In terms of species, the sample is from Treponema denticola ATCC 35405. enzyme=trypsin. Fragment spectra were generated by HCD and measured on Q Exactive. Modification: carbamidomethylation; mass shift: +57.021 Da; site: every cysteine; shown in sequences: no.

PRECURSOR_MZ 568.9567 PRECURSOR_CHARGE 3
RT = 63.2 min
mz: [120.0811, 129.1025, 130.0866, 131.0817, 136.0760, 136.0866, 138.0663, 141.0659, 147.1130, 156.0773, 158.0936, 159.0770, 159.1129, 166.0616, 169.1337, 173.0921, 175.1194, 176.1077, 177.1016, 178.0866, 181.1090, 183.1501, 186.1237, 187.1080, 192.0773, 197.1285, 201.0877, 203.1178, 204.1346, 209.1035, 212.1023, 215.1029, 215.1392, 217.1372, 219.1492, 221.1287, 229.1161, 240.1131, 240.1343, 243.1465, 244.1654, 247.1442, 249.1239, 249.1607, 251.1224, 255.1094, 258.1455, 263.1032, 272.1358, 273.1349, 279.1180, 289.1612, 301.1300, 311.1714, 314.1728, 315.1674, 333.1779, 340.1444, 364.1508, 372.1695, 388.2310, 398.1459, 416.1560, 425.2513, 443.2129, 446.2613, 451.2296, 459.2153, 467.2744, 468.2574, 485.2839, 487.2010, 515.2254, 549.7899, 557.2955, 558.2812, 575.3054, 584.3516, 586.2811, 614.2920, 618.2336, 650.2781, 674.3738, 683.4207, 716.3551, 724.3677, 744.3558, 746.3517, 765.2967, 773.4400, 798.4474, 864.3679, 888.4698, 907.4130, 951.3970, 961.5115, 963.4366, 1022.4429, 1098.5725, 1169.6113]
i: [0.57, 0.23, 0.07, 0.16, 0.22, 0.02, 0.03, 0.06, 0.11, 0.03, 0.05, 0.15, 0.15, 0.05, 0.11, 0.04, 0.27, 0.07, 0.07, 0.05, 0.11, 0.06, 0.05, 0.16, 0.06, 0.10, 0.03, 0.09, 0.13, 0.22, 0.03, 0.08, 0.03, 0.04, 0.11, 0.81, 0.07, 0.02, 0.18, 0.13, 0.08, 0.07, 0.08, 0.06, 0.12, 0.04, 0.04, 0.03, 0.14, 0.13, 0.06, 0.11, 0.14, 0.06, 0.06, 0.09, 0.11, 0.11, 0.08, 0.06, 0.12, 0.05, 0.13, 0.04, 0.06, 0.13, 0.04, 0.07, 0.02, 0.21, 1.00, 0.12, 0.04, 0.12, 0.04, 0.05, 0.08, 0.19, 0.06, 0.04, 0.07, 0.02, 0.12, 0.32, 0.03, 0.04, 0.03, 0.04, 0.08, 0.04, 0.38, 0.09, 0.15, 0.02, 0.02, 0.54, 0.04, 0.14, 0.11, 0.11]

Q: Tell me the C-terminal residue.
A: That is arginine (R).

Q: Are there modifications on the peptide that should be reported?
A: None to report.

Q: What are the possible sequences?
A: ASVFMAHYDVVPVNR (very strong)

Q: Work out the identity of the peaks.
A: 485.2839 is y4, 120.0811 is F immonium, 961.5115 is y8, 798.4474 is y7, 683.4207 is y6, 175.1194 is y1, 136.0760 is Y immonium, 209.1035 is int AH, 468.2574 is y4-NH3, 584.3516 is y5, 240.1343 is b3-H2O, 131.0817 is a2, 187.1080 is int SV, 159.1129 is int SV-CO, 159.0770 is b2, 1022.4429 is b9, 272.1358 is y2-NH3, 301.1300 is int HY, 416.1560 is int HYD, 243.1465 is y4++, 273.1349 is int HY-CO, 388.2310 is y3, 549.7899 is y9++, 251.1224 is int FM-CO, 219.1492 is int VF-CO, 340.1444 is int MAH, 181.1090 is int AH-CO, 1169.6113 is y10, 169.1337 is int VP-CO, 1098.5725 is y9, 289.1612 is y2, 197.1285 is int VP, 215.1029 is int DV, 247.1442 is int VF, 279.1180 is int FM, 311.1714 is int PVN, 141.0659 is b2-H2O, 372.1695 is int AHY, 314.1728 is int DVV, 158.0936 is y1-NH3, 515.2254 is int HYDV, 258.1455 is b3, 724.3677 is y12++, 744.3558 is b7, 716.3551 is a7, 907.4130 is b8, 467.2744 is y4-H2O

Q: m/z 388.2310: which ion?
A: m/z: 388.2310 | Ion: y3 | Description: the last 3 residues (VNR), charge 1+

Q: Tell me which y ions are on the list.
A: y1, y2, y3, y4, y5, y6, y7, y8, y9, y10 and y12.